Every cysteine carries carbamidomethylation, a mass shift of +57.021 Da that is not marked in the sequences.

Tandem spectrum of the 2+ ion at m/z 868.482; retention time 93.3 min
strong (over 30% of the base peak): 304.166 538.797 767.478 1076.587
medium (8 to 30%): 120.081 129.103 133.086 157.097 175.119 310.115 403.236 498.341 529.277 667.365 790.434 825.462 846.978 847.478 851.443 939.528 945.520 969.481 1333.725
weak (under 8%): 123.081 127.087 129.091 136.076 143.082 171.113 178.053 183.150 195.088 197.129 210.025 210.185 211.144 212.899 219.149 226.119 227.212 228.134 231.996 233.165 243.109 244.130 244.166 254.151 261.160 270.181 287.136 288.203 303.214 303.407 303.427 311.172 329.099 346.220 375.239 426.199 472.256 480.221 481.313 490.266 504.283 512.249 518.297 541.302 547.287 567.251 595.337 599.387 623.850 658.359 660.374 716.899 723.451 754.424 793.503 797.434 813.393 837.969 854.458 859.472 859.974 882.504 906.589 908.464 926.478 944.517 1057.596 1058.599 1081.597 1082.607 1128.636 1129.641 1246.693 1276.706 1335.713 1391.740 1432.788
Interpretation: (carb)-LFVSGIHGDPATPLLR - 85%
Monoisotopic mass: 1734.9417 Da | Share of listed intensity explained: 66% | Species: Candidatus Nitrospira | Neutral mass: 1734.949 Da
Labelled peaks: 120.081 [Imm-F], 129.103 [a1], 157.097 [b1], 171.113 [int GI], 175.119 [y1], 183.150 [int PL-CO], 195.088 [int HG], 211.144 [int PL], 226.119 [int VSG-H2O], 244.130 [int VSG], 288.203 [y2], 304.166 [b2], 310.115 [int HGD], 375.239 [a3], 403.236 [b3], 472.256 [b4-H2O], 481.313 [y4-NH3], 490.266 [b4], 498.341 [y4], 529.277 [b5-H2O], 538.797 [y10^2], 547.287 [b5], 595.337 [y11^2], 599.387 [y5], 623.850 [y12^2], 658.359 [y13-H2O^2], 660.374 [b6], 667.365 [y13^2], 716.899 [y14^2], 767.478 [y7], 790.434 [y15^2], 797.434 [b7], 854.458 [b8], 859.472 [p-H2O^2], 859.974 [p-NH3^2], 882.504 [y8], 939.528 [y9], 969.481 [b9], 1076.587 [y10], 1246.693 [y12], 1333.725 [y13], 1432.788 [y14]

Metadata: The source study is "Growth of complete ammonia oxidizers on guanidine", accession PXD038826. Sample organism: Candidatus Nitrospira inopinata. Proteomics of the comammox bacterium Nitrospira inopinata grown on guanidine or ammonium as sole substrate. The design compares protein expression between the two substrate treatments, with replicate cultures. Proteolysis was carried out with trypsin. The peptide ions were fragmented by HCD; the mass spectrometer was Q Exactive HF.